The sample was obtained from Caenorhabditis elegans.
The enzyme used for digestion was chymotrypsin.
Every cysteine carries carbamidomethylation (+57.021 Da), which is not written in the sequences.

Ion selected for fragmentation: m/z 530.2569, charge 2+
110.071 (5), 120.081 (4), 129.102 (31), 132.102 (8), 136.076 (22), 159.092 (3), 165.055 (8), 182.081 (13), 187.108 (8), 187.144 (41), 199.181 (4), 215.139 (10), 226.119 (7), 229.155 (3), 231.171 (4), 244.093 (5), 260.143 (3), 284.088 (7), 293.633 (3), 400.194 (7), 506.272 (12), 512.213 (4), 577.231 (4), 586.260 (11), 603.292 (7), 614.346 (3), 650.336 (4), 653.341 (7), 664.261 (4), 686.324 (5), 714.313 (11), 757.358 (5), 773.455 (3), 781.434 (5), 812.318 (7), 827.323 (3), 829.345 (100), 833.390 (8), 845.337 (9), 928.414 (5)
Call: RDQEGQDVL
Confidence: 98%
PTMs: none; Molecular formula: C42H70N14O18; Matched intensity: 40%; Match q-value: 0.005; Measured neutral mass: 1058.499 Da
Peak annotations: 132.102 is y1, 231.171 is y2, 293.633 is b5^2, 400.194 is b3, 512.213 is b4-NH3, 586.260 is b5, 686.324 is a6, 714.313 is b6, 812.318 is b7-NH3, 829.345 is b7, 928.414 is b8